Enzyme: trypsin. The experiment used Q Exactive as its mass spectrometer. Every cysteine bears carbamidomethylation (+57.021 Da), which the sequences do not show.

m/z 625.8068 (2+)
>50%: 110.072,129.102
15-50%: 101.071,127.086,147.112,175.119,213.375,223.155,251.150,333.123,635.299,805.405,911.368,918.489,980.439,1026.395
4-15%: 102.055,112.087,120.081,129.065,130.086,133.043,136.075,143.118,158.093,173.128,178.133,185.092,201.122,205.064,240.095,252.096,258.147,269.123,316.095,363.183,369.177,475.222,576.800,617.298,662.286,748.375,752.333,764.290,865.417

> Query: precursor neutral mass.
M = (m/z − 1.00728) × 2 = 1249.599 Da.

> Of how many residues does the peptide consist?
It has 12 residues.

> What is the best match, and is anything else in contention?
M[Oxidation]GQLGIGSQSEK
Probability correct: 99%
Alternatives: none close

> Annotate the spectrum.
y1-H2O 129.10 | y8 805.41 | b3 333.12 | Imm-Q 101.07 | y6 635.30 | y9 918.49 | y1 147.11 | y1-NH3 130.09 | b3-NH3 316.10 | b2 205.06 | b3-CH4SO 269.12 | y3 363.18 | y7 748.38 | parent-NH3++ 617.30 | Imm-E 102.06 | y2-H2O 258.15

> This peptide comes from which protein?
RCC1-like domain-containing protein (DPMN_157672, A0A9D4EIG8), residues 192 to 203.